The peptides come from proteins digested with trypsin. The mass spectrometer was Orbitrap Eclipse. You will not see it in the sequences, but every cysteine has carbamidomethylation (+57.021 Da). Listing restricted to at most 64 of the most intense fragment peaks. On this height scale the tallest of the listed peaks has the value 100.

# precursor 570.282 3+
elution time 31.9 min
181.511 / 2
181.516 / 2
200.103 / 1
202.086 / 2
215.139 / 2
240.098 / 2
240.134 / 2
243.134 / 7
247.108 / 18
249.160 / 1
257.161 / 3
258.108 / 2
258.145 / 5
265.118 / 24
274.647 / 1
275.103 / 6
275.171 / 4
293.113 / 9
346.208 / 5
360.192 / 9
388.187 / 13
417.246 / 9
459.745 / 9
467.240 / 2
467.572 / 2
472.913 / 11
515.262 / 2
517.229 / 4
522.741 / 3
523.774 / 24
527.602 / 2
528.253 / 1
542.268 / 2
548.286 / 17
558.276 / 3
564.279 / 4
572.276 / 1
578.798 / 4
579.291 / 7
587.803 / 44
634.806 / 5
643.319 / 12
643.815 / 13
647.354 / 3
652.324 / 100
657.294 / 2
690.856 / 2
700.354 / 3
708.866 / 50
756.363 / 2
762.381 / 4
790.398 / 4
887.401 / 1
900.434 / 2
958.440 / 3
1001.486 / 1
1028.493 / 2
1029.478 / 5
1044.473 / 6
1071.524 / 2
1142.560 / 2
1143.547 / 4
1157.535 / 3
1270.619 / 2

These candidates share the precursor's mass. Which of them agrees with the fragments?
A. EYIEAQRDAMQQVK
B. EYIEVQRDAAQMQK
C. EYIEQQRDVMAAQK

C, that is, EYIEQQRDVMAAQK.

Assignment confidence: secure
Identified fragments:
- 200.103: int AQ
- 215.139: int IE-CO
- 240.098: int EQ-H2O
- 243.134: int IE
- 257.161: y2-H2O
- 258.108: int EQ
- 258.145: y2-NH3
- 265.118: a2
- 274.647: y5 2+
- 275.103: b2-H2O
- 275.171: y2
- 293.113: b2
- 346.208: y3
- 388.187: b3-H2O
- 417.246: y4
- 459.745: y8 2+
- 472.913: y12 3+
- 515.262: y9-NH3 2+
- 517.229: b4-H2O
- 522.741: b8-H2O 2+
- 523.774: y9 2+
- 528.253: int QQRD
- 542.268: int EQQR
- 548.286: y5
- 564.279: precursor-H2O 3+
- 572.276: b9-H2O 2+
- 578.798: y10-H2O 2+
- 579.291: y10-NH3 2+
- 587.803: y10 2+
- 643.319: y11-H2O 2+
- 643.815: y11-NH3 2+
- 647.354: y6
- 652.324: y11 2+
- 700.354: y12-NH3 2+
- 708.866: y12 2+
- 762.381: y7
- 790.398: y13 2+
- 1044.473: b8-H2O
- 1143.547: b9-H2O